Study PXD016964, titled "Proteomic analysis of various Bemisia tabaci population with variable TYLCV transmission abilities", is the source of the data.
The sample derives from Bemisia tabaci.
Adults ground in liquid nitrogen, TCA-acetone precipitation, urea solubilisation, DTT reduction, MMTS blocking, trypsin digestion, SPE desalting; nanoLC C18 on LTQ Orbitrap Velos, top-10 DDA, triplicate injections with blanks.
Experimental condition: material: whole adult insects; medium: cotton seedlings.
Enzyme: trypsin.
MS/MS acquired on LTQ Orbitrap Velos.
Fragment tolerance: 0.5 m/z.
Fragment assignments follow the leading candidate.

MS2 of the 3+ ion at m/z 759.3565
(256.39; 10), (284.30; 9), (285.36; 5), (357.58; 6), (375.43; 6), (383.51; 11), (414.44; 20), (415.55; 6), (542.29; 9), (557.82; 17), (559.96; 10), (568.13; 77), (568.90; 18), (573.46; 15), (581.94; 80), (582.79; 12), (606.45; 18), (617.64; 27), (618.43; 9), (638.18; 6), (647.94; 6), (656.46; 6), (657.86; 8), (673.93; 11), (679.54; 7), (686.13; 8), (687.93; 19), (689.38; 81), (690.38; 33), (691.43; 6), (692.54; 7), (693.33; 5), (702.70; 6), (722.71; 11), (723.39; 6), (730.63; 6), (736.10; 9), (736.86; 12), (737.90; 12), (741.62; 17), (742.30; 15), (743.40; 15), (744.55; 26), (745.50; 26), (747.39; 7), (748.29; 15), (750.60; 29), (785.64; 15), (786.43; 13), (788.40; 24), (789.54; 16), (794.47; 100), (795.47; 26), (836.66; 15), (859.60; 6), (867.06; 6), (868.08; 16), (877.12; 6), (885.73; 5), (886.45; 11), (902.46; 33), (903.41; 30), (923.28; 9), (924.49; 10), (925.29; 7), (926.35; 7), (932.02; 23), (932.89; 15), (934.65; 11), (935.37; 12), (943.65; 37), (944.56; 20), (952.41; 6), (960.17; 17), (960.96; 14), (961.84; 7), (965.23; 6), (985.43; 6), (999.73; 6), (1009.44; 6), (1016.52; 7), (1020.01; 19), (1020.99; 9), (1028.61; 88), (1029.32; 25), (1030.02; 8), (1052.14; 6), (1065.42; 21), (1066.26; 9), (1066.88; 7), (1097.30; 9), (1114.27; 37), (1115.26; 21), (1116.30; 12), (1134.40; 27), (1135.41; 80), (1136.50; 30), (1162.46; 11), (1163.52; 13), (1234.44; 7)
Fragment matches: 542.29 y(5)+, 557.82 b(10)++, 581.94 y(10)++, 606.45 b(11)++, 687.93 b(12)++, 689.38 y(6)+, 690.38 y(6)+ 13C, 742.30 b(7)+, 788.40 y(7)+, 789.54 y(7)+ 13C, 794.47 b(14)++, 836.66 y(14)++, 868.08 b(15)++, 902.46 y(8)+, 932.02 b(16)++, 943.65 y(16)++, 985.43 b(9)+, 1028.61 y(18)++, 1065.42 y(9)+ or b(19)++, 1114.27 b(10)+, 1115.26 b(10)+ 13C, 1162.46 y(10)+
Rank 1: C[Methylthio]AGLDVHENEPYNVFQGPLK [secure]
Modifications: methylthio (MMTS) blocking on C1 | Formula: C100H150N26O31S2 | Mass error: +3.3 ppm | Explained intensity: 41% | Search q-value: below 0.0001 | From protein: C-terminal-binding protein (BEMITA_LOCUS1105, A0A9N9ZXD8) | Protein positions: 287-306 | Observed mass: 2275.048 Da | Order not shown by the fragments: C1-A2, G3-L4, D5-V6, E8-N9, G17-K20